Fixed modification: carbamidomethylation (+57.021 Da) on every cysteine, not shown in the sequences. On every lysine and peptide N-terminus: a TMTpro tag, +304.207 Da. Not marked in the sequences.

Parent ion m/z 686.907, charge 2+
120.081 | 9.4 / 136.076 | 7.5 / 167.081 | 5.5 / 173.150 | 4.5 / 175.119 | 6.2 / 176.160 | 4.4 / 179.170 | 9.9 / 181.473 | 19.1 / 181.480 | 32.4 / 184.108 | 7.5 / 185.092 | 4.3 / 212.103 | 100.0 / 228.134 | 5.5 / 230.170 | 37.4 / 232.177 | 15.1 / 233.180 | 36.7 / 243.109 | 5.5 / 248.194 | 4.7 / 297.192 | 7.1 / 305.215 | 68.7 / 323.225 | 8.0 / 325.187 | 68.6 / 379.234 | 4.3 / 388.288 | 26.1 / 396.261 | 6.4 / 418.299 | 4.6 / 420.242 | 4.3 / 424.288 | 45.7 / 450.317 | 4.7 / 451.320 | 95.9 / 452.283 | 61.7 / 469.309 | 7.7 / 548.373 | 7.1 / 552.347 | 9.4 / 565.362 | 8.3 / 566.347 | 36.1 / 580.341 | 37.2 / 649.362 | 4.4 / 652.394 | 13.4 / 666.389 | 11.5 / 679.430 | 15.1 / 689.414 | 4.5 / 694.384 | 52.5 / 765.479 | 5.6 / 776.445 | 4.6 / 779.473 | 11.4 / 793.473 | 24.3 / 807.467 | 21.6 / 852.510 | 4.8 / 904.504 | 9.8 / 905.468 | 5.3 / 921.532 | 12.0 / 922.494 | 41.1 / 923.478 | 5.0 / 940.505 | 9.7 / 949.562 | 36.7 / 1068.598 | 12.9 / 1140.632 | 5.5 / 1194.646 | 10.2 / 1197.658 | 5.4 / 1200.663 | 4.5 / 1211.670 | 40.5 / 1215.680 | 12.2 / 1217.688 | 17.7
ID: FGADINK
Confidence in the match: 65%
Observed mass: 1371.799 Da
Fragment annotation:
120.081 | 9.4 imm. F / 136.076 | 7.5 n/a / 167.081 | 5.5 n/a / 173.150 | 4.5 n/a / 175.119 | 6.2 n/a / 176.160 | 4.4 n/a / 179.170 | 9.9 n/a / 181.473 | 19.1 n/a / 181.480 | 32.4 n/a / 184.108 | 7.5 n/a / 185.092 | 4.3 n/a / 212.103 | 100.0 n/a / 228.134 | 5.5 n/a / 230.170 | 37.4 n/a / 232.177 | 15.1 n/a / 233.180 | 36.7 n/a / 243.109 | 5.5 n/a / 248.194 | 4.7 n/a / 297.192 | 7.1 n/a / 305.215 | 68.7 cleaved tag / 323.225 | 8.0 n/a / 325.187 | 68.6 n/a / 379.234 | 4.3 n/a / 388.288 | 26.1 n/a / 396.261 | 6.4 n/a / 418.299 | 4.6 n/a / 420.242 | 4.3 n/a / 424.288 | 45.7 a1 / 450.317 | 4.7 n/a / 451.320 | 95.9 y1 / 452.283 | 61.7 b1 / 469.309 | 7.7 n/a / 548.373 | 7.1 n/a / 552.347 | 9.4 a3 / 565.362 | 8.3 y2 / 566.347 | 36.1 n/a / 580.341 | 37.2 b3 / 649.362 | 4.4 n/a / 652.394 | 13.4 n/a / 666.389 | 11.5 n/a / 679.430 | 15.1 n/a / 689.414 | 4.5 n/a / 694.384 | 52.5 n/a / 765.479 | 5.6 n/a / 776.445 | 4.6 y4-NH3 / 779.473 | 11.4 n/a / 793.473 | 24.3 y4 / 807.467 | 21.6 n/a / 852.510 | 4.8 n/a / 904.504 | 9.8 y6-NH3 / 905.468 | 5.3 b6-NH3 / 921.532 | 12.0 y6 / 922.494 | 41.1 b6 / 923.478 | 5.0 n/a / 940.505 | 9.7 n/a / 949.562 | 36.7 n/a / 1068.598 | 12.9 n/a / 1140.632 | 5.5 n/a / 1194.646 | 10.2 n/a / 1197.658 | 5.4 n/a / 1200.663 | 4.5 n/a / 1211.670 | 40.5 n/a / 1215.680 | 12.2 n/a / 1217.688 | 17.7 n/a

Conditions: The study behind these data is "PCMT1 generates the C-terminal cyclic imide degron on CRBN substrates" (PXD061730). The study's record names Homo sapiens and Mus musculus. Experimental condition: run type: fraction series; material: hippocampus; tmt channels: wild type and Crbn knockout mice (4 each); fraction: 14. Cleaved with trypsin. The measurements used Orbitrap Eclipse as the mass spectrometer and HCD for fragmentation.